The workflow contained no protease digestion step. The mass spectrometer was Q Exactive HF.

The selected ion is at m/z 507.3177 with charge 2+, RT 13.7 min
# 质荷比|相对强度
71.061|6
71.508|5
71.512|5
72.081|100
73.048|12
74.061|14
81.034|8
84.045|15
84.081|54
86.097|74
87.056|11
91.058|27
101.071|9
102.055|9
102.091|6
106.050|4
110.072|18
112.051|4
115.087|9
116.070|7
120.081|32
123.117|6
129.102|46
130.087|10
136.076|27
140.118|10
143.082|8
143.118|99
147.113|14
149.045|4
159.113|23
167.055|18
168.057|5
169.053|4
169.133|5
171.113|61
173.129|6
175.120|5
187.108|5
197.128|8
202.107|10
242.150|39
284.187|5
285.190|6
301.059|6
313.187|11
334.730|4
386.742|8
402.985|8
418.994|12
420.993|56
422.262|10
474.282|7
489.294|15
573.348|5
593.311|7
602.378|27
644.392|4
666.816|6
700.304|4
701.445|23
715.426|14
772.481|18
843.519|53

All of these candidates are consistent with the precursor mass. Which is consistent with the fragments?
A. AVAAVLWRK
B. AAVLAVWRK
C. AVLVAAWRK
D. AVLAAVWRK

A. The number of matched b and y ions is 11 for A, 6 for B, 5 for C and 5 for D.

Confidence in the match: 0.99
Annotation: immonium V 72.081 | immonium K-NH3 84.081 | immonium L/I 86.097 | internal-AA-CO 115.087 | y1-H2O 129.102 | y1-NH3 130.087 | internal-AA 143.082 | a2 143.118 | y1 147.113 | b2 171.113 | b3 242.150 | a4 285.190 | b4 313.187 | y6++ 386.742 | y7++ 422.262 | y3 489.294 | y4 602.378 | y5 701.445 | y6 772.481 | y7 843.519